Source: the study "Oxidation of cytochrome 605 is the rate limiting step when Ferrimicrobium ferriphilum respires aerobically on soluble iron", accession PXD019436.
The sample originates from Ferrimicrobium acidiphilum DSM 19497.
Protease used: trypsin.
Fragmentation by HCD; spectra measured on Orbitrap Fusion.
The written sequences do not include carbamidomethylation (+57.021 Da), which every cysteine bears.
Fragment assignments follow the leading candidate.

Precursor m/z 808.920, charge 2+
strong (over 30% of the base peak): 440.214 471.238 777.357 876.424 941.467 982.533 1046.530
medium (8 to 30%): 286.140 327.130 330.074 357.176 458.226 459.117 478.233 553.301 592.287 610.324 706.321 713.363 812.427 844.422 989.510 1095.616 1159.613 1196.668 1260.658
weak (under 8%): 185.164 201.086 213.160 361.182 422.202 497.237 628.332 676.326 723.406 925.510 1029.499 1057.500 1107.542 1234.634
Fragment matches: {"y_4": 478.233, "y_6 +NN": 706.321, "y_7 +A": 777.357, "y_8 +V": 876.424, "y_9 +I": 989.510, "y_10 +G": 1046.530, "y_11 +I": 1159.613, "y_12 +T": 1260.658, "b_3 +LDG": 286.140, "b_4 +A": 357.176, "b_5 +T": 458.226, "b_7 +IG": 628.332, "y_7-CH4SO": 713.363, "y_8-CH4SO": 812.427, "y_9-CH4SO": 925.510, "y_10-CH4SO": 982.533, "y_10-NH3": 1029.499, "y_11-CH4SO": 1095.616, "y_12-CH4SO": 1196.668, "b_5-H2O": 440.214, "b_6-H2O": 553.301, "b_7-H2O": 610.324, "b_8-H2O": 723.406, "int. IV-CO": 185.164, "int. IV": 213.160}
ID: LDGATIGIVANNPM(ox)SK, 0.99
Theoretical neutral mass: 1615.8240 Da
Backbone bonds with an ion: 9 of 15
Species: Ferrimicrobium acidiphilum
Order not fixed by the main ion series: L1-G3, P13-K16